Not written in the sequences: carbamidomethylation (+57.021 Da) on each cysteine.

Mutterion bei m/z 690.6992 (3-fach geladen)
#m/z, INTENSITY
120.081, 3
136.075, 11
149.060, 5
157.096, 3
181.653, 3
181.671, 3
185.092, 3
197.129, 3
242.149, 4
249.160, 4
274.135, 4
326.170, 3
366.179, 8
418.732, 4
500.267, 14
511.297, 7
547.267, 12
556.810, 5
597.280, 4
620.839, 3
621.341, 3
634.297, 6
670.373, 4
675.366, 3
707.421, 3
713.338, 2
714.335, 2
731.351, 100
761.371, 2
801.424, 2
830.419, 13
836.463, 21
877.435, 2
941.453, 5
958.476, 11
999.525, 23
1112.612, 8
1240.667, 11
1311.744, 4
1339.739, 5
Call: SRPGLPVEYLQVPSPSMGR (near certain, 99%)
Explained intensity: 90%
Measured neutral mass: 2069.076 Da
Specificity: one end was not made by the enzyme
Stretches of unproven order: S1-L5, P6-V7, P15-R19
Assigned peaks: 547.267 = y5, 274.135 = y5++, 634.297 = y6, 731.351 = y7, 366.179 = y7++, 830.419 = y8, 958.476 = y9, 511.297 = b5, 707.421 = b7, 836.463 = b8, 418.732 = b8++, 999.525 = b9, 500.267 = b9++, 1112.612 = b10, 556.810 = b10++, 1240.667 = b11, 620.839 = b11++, 1339.739 = b12, 670.373 = b12++, 713.338 = y7-H2O, 941.453 = y9-NH3, 1311.744 = a12, 157.096 = int(PS-CO), 185.092 = int(PS), 197.129 = int(PV), 242.149 = int(LQ), 326.170 = int(PVE), 136.075 = Imm-Y, 621.341 = b11++ isotope

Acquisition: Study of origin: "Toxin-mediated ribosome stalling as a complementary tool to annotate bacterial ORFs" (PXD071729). Source organism: Mycobacterium tuberculosis H37Rv. The enzyme used for digestion was trypsin. The data come from Orbitrap Eclipse.